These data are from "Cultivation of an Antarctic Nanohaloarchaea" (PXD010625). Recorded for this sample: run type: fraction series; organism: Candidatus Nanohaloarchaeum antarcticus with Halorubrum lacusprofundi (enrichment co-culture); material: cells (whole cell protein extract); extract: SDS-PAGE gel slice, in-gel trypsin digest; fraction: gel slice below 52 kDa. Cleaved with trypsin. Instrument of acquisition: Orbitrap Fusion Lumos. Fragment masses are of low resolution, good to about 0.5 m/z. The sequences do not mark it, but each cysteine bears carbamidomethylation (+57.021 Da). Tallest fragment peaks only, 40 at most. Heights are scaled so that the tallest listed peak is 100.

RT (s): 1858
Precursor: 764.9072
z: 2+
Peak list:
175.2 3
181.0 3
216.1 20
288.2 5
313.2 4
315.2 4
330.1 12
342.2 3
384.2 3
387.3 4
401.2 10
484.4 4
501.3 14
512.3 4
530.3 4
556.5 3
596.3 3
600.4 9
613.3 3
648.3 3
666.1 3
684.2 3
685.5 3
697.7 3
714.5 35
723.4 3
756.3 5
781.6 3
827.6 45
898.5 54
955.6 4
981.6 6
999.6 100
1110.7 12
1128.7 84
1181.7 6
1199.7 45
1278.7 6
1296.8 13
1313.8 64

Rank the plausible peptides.
SQNAETALNVNVIR - 99%

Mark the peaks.
y9 999.6
y10 1128.7
y12 1313.8
y8 898.5
y7 827.6
y11 1199.7
y6 714.5
b2 216.1
y4 501.3
y12-NH3 1296.8
y10-H2O 1110.7
b3 330.1
b4 401.2
y5 600.4
y9-H2O 981.6
y11-H2O 1181.7
y2 288.2
b5-H2O 512.3
b3-NH3 313.2
b5 530.3
y3 387.3
y4-NH3 484.4
y1 175.2
b4-NH3 384.2
y12-H2O^2 648.3
b6-H2O 613.3
b7-H2O 684.2

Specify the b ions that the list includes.
b2, b3, b4 and b5.

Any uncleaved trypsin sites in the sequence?
Count: 0.